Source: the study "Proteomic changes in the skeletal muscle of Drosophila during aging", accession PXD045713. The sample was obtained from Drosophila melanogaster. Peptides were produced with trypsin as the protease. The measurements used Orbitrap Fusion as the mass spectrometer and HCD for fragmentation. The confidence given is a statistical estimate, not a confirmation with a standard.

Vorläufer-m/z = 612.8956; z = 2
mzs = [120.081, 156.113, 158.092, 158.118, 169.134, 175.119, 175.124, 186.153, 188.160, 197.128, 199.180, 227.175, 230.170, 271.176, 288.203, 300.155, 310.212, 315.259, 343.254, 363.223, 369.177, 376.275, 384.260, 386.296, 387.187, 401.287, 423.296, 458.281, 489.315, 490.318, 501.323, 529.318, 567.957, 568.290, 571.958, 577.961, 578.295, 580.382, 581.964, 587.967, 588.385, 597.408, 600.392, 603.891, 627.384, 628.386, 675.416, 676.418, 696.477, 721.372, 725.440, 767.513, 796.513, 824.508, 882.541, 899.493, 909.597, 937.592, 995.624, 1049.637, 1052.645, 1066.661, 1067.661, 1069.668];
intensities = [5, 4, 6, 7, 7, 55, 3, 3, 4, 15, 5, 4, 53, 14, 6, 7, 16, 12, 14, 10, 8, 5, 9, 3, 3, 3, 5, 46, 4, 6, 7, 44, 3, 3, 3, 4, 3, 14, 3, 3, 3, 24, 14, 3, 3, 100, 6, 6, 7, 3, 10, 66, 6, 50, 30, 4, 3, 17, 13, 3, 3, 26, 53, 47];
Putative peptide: [TMT6plex]-LDAVPVIIR
Match probability: 0.99
Modifications: a TMT 6/10/11-plex tag on the N-terminus; Elemental formula: C54[13C]4H102N13[15N]O14; Precursor mass error: -3.1 ppm; Explained intensity: 72%; Observed mass: 1223.777 Da
Annotated peaks: y1 = 175.119 | y2 = 288.203 | y3 = 401.287 | y5 = 597.408 | y6 = 696.477 | y7 = 767.513 | y7(2+) = 384.260 | y8 = 882.541 | b1 = 343.254 | b2 = 458.281 | b3 = 529.318 | b4 = 628.386 | b5 = 725.440 | b6 = 824.508 | b7 = 937.592 | y1-17 = 158.092 | y2-17 = 271.176 | y5-17 = 580.382 | a1 = 315.259 | a3 = 501.323 | a4 = 600.392 | a6 = 796.513 | a7 = 909.597 | precursor-18(2+) = 603.891 | internal VP-28 = 169.134 | internal VP = 197.128 | internal II-28 = 199.180 | internal II = 227.175 | internal PVI = 310.212 | internal PVII = 423.296 | intact tag = 230.170